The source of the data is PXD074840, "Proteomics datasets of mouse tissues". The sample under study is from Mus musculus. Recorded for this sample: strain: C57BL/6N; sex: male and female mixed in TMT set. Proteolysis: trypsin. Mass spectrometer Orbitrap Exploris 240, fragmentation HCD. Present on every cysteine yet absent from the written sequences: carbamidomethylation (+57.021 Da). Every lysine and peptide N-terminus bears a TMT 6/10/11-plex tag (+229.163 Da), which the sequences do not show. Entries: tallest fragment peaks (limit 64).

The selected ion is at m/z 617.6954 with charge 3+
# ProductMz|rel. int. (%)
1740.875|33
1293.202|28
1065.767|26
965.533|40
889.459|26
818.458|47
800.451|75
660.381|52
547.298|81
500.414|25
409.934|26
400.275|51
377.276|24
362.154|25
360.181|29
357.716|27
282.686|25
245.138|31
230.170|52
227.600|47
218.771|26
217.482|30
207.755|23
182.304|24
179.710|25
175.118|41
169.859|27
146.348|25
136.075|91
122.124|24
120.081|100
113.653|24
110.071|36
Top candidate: GLPFSSFLILPFQR (90%)
Mods: only the fixed ones
Chemical formula: C88[13C]4H140N19[15N]O20
Calculated monoisotopic mass: 1850.0657 Da
Protein match: Ephexin-1 (Ngef, Q8CHT1)
Residues: 402-415
Protein's organism: Mus musculus
Peak identities: 120.081 -> F immonium | 175.118 -> y1 | 230.170 -> intact tag | 400.275 -> b2 | 547.298 -> y4 | 660.381 -> y5 | 800.451 -> b6-H2O | 818.458 -> b6 | 965.533 -> b7